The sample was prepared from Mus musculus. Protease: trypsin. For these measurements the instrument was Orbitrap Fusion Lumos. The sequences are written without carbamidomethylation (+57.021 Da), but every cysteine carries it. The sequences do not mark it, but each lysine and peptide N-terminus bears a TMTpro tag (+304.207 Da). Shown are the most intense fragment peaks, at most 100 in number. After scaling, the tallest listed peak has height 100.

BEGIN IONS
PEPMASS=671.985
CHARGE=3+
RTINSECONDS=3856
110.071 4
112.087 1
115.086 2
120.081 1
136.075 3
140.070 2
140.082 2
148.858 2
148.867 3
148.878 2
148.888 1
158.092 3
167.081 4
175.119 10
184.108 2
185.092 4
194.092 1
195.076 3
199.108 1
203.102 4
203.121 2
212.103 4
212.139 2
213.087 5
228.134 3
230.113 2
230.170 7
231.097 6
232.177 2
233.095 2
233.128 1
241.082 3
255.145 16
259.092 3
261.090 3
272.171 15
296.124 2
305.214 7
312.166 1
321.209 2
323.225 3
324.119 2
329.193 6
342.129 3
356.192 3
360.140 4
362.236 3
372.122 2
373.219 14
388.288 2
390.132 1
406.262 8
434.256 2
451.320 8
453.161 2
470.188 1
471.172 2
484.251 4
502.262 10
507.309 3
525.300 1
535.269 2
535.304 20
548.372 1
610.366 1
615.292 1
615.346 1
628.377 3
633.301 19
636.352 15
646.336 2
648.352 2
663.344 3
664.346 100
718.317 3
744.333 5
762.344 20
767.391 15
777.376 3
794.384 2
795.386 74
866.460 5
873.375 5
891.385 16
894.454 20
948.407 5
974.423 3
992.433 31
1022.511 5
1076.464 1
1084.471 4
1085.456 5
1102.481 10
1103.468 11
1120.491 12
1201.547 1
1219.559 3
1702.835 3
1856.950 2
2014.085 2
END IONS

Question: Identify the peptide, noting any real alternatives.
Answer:
1. TEEMVQTEEMETPR (99%)

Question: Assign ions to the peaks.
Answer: y1 175.119, y2 272.171, y3 373.219, y4 502.262, y5 633.301, y6 762.344, y7 891.385, y8 992.433, y9 1120.491, y10 1219.559, b1 406.262, b2 535.304, b3 664.346, b4 795.386, b5 894.454, b6 1022.511, y1-NH3 158.092, y2-NH3 255.145, y3-NH3 356.192, y4-H2O 484.251, y5-H2O 615.292, y6-H2O 744.333, y7-H2O 873.375, y8-H2O 974.423, y9-H2O 1102.481, y9-NH3 1103.468, y10-H2O 1201.547, b3-H2O 646.336, b4-H2O 777.376, a2 507.309, a3 636.352, a4 767.391, a5 866.460, int(TP) 199.108, int(TE-CO) 203.102, int(QT-H2O) 212.103, int(TE-H2O) 213.087, int(VQ) 228.134, int(QT) 230.113, int(TE) 231.097, int(EM-CO) 233.095, int(EE-H2O) 241.082, int(EE) 259.092, int(EM) 261.090, int(TEE-H2O) 342.129, int(TEE) 360.140, int(EEM-H2O) 372.122, int(EEM) 390.132, immonium R-NH3 112.087, cleaved tag 305.214